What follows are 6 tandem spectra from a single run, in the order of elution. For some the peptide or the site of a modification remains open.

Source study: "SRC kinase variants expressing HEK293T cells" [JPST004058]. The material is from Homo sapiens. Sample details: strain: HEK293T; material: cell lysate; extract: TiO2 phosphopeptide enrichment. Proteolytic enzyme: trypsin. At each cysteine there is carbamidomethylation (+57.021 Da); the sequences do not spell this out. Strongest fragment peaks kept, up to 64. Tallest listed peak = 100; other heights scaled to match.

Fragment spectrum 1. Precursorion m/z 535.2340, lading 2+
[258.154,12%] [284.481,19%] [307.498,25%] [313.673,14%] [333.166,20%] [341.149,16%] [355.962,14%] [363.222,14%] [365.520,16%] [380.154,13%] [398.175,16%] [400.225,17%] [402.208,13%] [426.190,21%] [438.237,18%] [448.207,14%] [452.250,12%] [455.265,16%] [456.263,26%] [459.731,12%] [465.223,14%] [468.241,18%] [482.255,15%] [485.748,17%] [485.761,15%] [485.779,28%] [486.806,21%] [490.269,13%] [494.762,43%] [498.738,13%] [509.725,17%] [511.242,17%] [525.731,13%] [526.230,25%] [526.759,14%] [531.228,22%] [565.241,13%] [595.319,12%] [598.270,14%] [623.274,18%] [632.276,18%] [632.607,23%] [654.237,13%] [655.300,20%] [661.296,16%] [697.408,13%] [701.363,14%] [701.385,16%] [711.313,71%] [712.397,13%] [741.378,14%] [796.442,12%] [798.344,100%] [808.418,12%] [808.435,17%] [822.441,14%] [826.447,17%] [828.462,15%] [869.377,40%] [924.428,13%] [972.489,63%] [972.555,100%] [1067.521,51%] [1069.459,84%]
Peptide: EAASGTT[+79.9663]PQK, probability 85%; something unlisted, probability 15%
Chemical formula: C40H69N12O20P
Calculated monoisotopic mass: 1068.4489 Da
Protein match: Treacle protein (TCOF1, Q13428)
Location: 1264-1273
Protein's organism: Homo sapiens
Ion assignments:
| m/z | ion |
|---|---|
| 711.313 | y6 |
| 798.344 | y7 |
| 869.377 | y8 |
| 455.265 | y4-H3PO4 |
| 426.190 | y8-H2O++ |
| 341.149 | b4-H2O |
| 526.230 | parent-H2O++ |
| 1069.459 | parent |

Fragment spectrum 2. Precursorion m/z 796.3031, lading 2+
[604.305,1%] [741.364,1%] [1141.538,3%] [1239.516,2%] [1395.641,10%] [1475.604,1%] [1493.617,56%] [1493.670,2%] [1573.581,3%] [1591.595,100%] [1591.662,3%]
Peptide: AGGS[+79.9663]PAS[+79.9663]YHGSTSPR, probability 60%; something unlisted, probability 40%
Ion assignments:
| m/z | ion |
|---|---|
| 604.305 | y6 |
| 741.364 | y7 |
| 1239.516 | y11 |
| 1141.538 | y11-H3PO4 |
| 1591.595 | parent |

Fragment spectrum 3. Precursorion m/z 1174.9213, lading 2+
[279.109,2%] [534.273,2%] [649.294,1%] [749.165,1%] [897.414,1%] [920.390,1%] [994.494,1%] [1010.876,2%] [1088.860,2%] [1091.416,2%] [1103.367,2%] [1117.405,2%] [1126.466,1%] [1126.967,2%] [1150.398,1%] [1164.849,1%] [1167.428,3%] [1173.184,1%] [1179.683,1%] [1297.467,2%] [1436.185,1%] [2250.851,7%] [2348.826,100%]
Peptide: no confident match

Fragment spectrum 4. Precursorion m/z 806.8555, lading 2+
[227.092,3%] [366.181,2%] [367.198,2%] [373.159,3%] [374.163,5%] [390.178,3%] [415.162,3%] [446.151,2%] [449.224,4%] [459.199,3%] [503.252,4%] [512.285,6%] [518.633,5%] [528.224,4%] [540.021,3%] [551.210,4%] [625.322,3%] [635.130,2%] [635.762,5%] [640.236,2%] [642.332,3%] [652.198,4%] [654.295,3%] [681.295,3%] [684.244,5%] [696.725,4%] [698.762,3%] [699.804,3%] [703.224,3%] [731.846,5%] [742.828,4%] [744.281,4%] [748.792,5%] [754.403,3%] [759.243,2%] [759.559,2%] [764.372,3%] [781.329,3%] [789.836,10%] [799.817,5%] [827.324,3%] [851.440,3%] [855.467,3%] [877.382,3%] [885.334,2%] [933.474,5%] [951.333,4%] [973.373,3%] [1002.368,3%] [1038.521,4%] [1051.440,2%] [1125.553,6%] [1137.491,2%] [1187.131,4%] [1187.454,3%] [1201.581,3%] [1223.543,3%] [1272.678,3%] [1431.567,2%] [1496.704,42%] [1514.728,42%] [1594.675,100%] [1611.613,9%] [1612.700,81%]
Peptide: QNFSSQS[+79.9663]LEHVEK, probability 50%; QNFSS[+79.9663]QSLEHVEK, probability 25%; QNFS[+79.9663]SQSLEHVEK, probability 15%
Protein match: DNA excision repair protein ERCC-6-like (ERCC6L, Q2NKX8)
Location: 965-977
Protein's organism: Homo sapiens
Ion assignments (best match):
| m/z | ion |
|---|---|
| 512.285 | y4 |
| 754.403 | y6 |
| 1223.543 | y10 |
| 742.828 | y12++ |
| 390.178 | b3 |
| 1038.521 | y9-H3PO4 |
| 1125.553 | y10-H3PO4 |
| 459.199 | b4-H2O |
| 1612.700 | parent |

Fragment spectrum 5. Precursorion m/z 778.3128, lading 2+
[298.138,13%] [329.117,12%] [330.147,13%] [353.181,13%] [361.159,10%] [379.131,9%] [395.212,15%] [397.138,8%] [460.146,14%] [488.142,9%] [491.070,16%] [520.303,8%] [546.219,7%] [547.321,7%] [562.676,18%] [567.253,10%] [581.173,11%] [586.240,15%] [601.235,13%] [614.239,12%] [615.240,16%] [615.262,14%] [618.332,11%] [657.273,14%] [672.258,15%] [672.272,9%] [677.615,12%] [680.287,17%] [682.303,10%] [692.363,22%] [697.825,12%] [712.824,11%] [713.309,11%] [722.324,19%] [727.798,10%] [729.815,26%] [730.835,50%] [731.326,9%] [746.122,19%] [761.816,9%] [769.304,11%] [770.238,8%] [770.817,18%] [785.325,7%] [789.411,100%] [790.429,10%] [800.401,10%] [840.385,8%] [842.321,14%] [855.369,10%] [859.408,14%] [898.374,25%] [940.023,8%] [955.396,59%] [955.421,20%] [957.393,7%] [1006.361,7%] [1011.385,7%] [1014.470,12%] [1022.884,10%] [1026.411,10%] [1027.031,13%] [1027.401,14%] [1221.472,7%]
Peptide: [-17.0265]-QESCLGNS[+79.9663]PPFEK, probability 90%
Chemical formula: C63H95N16O26PS
Calculated monoisotopic mass: 1554.6062 Da
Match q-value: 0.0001
Protein match: Poly(ADP-ribose) glycohydrolase (PARG, Q86W56)
Location: 284-296
Protein's organism: Homo sapiens
Ion assignments:
| m/z | ion |
|---|---|
| 898.374 | y7 |
| 955.396 | y8 |
| 488.142 | b4 |
| 601.235 | b5 |
| 800.401 | y7-H3PO4 |
| 769.304 | parent-H2O++ |

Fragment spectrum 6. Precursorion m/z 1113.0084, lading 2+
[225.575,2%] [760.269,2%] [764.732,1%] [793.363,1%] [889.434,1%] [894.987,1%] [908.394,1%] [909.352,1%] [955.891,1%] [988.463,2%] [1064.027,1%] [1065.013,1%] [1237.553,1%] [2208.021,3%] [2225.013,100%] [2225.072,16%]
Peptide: ARS[+79.9663]VDALDDLTPPSTAESGSR, probability 60%; something unlisted, probability 40%
Ion assignments:
| m/z | ion |
|---|---|
| 988.463 | y10 |
| 793.363 | b7 |
| 908.394 | b8 |
| 1237.553 | b11 |
| 1064.027 | parent-H3PO4++ |
| 2225.013 | parent |